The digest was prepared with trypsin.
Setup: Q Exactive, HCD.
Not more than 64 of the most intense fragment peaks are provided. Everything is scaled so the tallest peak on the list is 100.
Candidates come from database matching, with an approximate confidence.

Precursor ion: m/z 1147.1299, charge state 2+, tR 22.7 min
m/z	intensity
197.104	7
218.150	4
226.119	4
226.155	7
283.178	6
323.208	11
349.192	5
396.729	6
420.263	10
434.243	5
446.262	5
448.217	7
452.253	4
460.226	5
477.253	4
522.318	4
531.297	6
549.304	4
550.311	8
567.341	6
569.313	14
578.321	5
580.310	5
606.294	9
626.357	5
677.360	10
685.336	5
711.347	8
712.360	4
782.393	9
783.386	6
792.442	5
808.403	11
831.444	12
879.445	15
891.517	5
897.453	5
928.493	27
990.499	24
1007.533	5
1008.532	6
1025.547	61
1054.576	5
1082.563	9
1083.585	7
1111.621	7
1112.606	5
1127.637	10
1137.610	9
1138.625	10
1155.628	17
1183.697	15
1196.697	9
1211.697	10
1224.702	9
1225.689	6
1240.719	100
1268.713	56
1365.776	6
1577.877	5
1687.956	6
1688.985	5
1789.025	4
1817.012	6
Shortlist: {"GRPK[Carbamidomethyl]APQVYTIPPPKEQMAK": 0.70, "other": 0.30}
Neutral mass: 2292.245 Da
Annotated peaks: 218.15: y(2); 349.19: y(3); 477.25: y(4); 606.29: y(5); 831.44: y(7); 928.49: y(8); 1025.55: y(9); 1138.63: y(10); 567.34: b(5); 792.44: b(7); 891.52: b(8); 1054.58: b(9); 1155.63: b(10); 578.32: b(10)^2; 1268.71: b(11); 1365.78: b(12); 1687.96: b(15); 1817.01: b(16); 460.23: y(4)-NH3; 1007.53: y(9)-H2O; 1008.53: y(9)-NH3; 197.10: b(2)-NH3; 550.31: b(5)-NH3; 1137.61: b(10)-H2O; 569.31: b(10)-H2O^2; 626.36: b(11)-NH3^2; 1127.64: a(10); 1240.72: a(11); 1789.03: a(16); 226.12: int. PQ; 226.16: int. PK; 283.18: int. PK[Carbamidomethyl]; 323.21: int. PPK; 420.26: int. PPPK; 452.25: int. PPKE; 549.30: int. PPPKE; 580.31: int. PPKEQ; 677.36: int. PPPKEQ; 685.34: int. PKEQMA; 711.35: int. PPKEQM